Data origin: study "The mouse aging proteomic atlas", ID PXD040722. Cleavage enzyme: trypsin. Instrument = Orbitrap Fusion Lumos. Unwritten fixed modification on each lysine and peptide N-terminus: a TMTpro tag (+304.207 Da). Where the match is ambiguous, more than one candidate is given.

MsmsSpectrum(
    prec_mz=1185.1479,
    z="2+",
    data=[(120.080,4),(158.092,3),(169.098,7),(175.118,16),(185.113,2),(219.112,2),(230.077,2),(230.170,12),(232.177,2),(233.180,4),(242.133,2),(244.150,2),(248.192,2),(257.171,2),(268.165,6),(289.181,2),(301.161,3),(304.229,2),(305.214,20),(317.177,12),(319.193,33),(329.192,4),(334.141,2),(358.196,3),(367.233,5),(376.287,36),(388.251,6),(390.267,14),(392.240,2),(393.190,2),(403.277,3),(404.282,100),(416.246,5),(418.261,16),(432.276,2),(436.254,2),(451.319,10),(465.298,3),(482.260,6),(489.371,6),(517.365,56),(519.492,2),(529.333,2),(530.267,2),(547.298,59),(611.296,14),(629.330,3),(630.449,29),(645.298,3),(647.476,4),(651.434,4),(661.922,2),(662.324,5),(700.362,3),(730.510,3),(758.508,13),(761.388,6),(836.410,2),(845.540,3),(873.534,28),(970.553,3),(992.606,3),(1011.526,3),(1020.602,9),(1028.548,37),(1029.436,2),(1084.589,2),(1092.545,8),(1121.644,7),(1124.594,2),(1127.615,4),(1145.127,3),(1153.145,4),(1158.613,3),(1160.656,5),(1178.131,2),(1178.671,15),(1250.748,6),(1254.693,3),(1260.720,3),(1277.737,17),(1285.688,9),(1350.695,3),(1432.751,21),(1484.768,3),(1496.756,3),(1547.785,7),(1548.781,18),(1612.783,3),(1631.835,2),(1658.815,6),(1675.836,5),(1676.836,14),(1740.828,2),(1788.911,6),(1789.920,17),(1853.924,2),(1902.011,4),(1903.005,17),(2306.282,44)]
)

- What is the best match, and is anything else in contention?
  VILQDFTGVPAVVDFAAM[+15.9949]R
Assignment confidence: 0.99
Other candidates: none

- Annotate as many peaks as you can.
  immonium F (120.080), y1-NH3 (158.092), PA internal (169.098), y1 (175.118), FA internal (219.112), VPA internal (268.165), cleaved tag (305.214), y3-CH4SO (329.192), DFA internal (334.141), VPAV internal (367.233), a1 (376.287), y3 (393.190), b1 (404.282), PAVVD internal (482.260), a2 (489.371), b2 (517.365), y5-CH4SO (547.298), y5 (611.296), PAVVDF internal (629.330), b3 (630.449), y6-CH4SO (662.324), a4 (730.510), b4 (758.508), y7-CH4SO (761.388), a5 (845.540), b5 (873.534), a6 (992.606), b6 (1020.602), y10-CH4SO (1028.548), y10 (1092.545), b7 (1121.644), y11-CH4SO (1127.615), precursor-CH4SO++ (1153.145), b8-H2O (1160.656), b8 (1178.671), b9-NH3 (1260.720), b9 (1277.737), y13-CH4SO (1285.688), y14-CH4SO (1432.751), y14 (1496.756), y15-CH4SO (1547.785), y16-CH4SO (1675.836), y18-CH4SO (1902.011)